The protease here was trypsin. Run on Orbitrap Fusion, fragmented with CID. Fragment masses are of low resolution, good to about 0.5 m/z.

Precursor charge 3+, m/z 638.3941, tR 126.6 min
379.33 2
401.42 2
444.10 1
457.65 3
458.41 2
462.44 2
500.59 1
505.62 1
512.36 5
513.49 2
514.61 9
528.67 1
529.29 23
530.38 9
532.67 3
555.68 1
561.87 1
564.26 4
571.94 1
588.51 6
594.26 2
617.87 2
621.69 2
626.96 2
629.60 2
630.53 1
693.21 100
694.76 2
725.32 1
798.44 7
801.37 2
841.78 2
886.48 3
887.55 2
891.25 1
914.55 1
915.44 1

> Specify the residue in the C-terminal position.
Residue: asparagine (N).

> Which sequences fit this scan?
1. (tmt)-MLAAQGLIK(tmt)PISVN - 99%

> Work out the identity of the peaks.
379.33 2 none
401.42 2 none
444.10 1 none
457.65 3 b7++
458.41 2 none
462.44 2 none
500.59 1 none
505.62 1 none
512.36 5 none
513.49 2 none
514.61 9 b8++
528.67 1 none
529.29 23 y5
530.38 9 y5 isotope
532.67 3 none
555.68 1 none
561.87 1 none
564.26 4 none
571.94 1 none
588.51 6 none
594.26 2 none
617.87 2 none
621.69 2 none
626.96 2 none
629.60 2 none
630.53 1 none
693.21 100 b9++
694.76 2 none
725.32 1 none
798.44 7 none
801.37 2 b6
841.78 2 b12++
886.48 3 y6
887.55 2 y6 isotope
891.25 1 none
914.55 1 none
915.44 1 none

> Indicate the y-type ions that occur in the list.
y5 and y6.

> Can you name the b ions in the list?
b6, b7, b8, b9 and b12.